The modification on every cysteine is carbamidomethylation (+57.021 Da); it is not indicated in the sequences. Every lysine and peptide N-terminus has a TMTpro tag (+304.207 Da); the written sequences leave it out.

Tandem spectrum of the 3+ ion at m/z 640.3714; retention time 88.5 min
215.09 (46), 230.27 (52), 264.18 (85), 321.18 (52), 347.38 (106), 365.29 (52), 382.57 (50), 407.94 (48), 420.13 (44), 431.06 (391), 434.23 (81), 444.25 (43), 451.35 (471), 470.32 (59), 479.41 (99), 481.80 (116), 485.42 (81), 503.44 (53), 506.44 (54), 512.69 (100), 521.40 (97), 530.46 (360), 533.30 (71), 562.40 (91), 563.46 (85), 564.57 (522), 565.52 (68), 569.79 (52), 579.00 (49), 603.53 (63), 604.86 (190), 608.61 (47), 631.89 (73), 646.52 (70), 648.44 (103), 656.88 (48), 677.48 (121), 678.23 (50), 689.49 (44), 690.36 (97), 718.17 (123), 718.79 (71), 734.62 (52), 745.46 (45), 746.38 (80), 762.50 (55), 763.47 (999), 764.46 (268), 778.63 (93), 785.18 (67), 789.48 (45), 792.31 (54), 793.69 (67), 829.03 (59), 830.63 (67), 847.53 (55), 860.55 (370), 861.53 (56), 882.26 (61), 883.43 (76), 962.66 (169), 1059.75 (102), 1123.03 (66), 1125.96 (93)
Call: LDDDPPPSTLLK (prob. 99%)
Modified residues: only the fixed ones
Theoretical neutral mass: 1918.0908 Da
Mass error: +0.8 ppm
Share of listed intensity explained: 62%
Cleavages seen: 9 of 11
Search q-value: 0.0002
Ion assignments: 431.06 b5(2+), 451.35 y1, 470.32 b6-H2O(2+), 479.41 b6(2+), 481.80 y6(2+), 521.40 y7-H2O(2+), 530.46 y7(2+), 533.30 b2, 562.40 b8-H2O(2+), 564.57 y2, 565.52 y2 iso1, 579.00 y8(2+), 648.44 b3, 677.48 y3, 745.46 b4-H2O, 763.47 b4, 764.46 b4 iso1, 778.63 y4, 860.55 b5, 861.53 b5 iso1, 962.66 y6, 1059.75 y7

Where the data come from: This sample is of Homo sapiens origin. The digest was prepared with trypsin. For these measurements the instrument was Orbitrap Eclipse and fragmentation was done by HCD. Expect fragment mass errors of up to 0.5 m/z.